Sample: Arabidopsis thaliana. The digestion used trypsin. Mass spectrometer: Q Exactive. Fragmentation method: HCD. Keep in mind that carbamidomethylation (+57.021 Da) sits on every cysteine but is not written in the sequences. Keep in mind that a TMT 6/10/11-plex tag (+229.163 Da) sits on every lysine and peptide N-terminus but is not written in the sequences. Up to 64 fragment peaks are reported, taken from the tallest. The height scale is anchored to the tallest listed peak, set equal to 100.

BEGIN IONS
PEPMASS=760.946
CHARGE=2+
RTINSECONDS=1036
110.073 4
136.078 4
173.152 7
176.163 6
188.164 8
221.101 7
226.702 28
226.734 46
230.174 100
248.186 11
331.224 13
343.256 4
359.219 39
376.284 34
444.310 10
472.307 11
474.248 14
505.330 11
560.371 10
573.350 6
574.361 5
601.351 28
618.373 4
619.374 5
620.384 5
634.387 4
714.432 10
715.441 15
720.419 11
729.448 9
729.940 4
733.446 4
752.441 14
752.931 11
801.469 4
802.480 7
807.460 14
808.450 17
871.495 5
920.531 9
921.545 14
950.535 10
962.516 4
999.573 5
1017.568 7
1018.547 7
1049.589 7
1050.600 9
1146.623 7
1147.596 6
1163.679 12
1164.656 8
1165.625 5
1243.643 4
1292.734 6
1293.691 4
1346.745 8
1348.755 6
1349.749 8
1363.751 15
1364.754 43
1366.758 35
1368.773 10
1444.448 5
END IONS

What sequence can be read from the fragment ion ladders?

Neutral mass 1519.877 Da (precursor m/z 760.946, 2+).

y ions, from the C-terminus, starting at water plus a proton (19.018):
y1 376.284: +357.266 = K(+229.16)
y2 505.330: +129.046 = E
y4 720.419: +215.089 = a gap (could be N + T, or Q + S, in either order)
y5 807.460: +87.041 = S
y6 920.531: +113.071 = L/I
y7 1049.589: +129.058 = E
Interval from the last y ion to the full peptide (MH+): 471.30 = a gap (could be E + L/I, after taking off the terminal +229.16, in either order)

b fragments, read from the N-terminus, starting with one proton (1.007):
b1 359.219: +358.212 = E with the terminal +229.16
b2 472.307: +113.088 = L/I
b3 601.351: +129.044 = E
b4 714.432: +113.081 = L/I
b5 801.469: +87.037 = S

These singly charged ions give only part of the sequence: ELELS(215.089 Da)EK. L stands for leucine or isoleucine, which have the same mass.

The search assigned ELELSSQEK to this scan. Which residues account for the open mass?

215.089 Da is SQ, whose residues add up to 215.091.
Whole peptide: calculated 1519.850 Da, measured 1519.877.

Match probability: 0.99
Fragment matches: 230.174 (cleaved tag), 331.224 (a1), 359.219 (b1), 376.284 (y1), 444.310 (a2), 472.307 (b2), 505.330 (y2), 573.350 (a3), 601.351 (b3), 714.432 (b4), 720.419 (y4), 752.441 (precursor-NH3²⁺), 752.931 (precursor-NH3²⁺ iso1), 801.469 (b5), 807.460 (y5), 920.531 (y6), 1049.589 (y7), 1050.600 (y7 iso1)